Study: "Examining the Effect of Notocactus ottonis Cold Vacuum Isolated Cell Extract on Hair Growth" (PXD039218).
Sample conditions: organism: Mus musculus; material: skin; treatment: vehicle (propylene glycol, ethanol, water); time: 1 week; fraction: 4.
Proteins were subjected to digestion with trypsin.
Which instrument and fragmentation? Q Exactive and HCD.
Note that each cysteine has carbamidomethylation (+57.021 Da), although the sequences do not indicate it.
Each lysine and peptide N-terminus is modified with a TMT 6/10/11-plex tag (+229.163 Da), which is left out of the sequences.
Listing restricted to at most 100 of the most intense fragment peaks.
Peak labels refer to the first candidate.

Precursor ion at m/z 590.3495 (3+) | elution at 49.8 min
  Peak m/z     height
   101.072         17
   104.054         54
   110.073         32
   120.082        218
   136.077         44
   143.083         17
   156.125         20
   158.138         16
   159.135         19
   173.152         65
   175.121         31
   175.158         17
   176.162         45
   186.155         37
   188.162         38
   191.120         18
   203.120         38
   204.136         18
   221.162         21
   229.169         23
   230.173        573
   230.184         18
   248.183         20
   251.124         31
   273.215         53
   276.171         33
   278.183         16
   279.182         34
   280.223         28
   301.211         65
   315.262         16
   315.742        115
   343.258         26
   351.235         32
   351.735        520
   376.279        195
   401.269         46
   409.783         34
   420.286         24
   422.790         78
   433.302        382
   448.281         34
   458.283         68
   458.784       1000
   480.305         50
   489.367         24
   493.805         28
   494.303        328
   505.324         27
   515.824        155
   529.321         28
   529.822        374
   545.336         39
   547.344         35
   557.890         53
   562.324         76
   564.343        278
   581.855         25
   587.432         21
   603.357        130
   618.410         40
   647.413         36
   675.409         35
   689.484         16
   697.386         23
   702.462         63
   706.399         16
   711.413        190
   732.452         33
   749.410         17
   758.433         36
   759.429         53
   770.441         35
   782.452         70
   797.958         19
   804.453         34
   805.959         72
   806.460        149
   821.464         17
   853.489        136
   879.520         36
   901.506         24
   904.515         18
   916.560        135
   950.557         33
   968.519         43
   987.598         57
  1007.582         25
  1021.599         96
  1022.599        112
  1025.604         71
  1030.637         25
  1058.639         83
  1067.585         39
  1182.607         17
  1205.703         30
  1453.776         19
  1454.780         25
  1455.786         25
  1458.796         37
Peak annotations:
- 376.279: y1 +K
- 433.302: y2 +G
- 564.343: y3 +M
- 711.413: y4 +F
- 782.452: y5 +A
- 853.489: y6 +A
- 968.519: y7 +D
- 1067.585: y8 +V
- 1182.607: y9 +D
- 587.432: b1 +K
- 702.462: b2 +D
- 351.735: b2 2+
- 401.269: b3 2+ +V
- 916.560: b4 +D
- 458.784: b4 2+
- 987.598: b5 +A
- 494.303: b5 2+
- 1058.639: b6 +A
- 529.822: b6 2+
- 1205.703: b7 +F
- 603.357: b7 2+
- 697.386: b9 2+ +MG
- 1030.637: a6
- 143.083: internal AA
- 104.054: imm M
- 120.082: imm F
- 230.173: intact tag
Plausible peptides:
* KDVDAAFMGK [99%]
Modifications: only the fixed ones; Elemental formula: C71[13C]12H136N15[15N]3O21S; Mass error: +5.9 ppm; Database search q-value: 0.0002; Observed mass: 1768.027 Da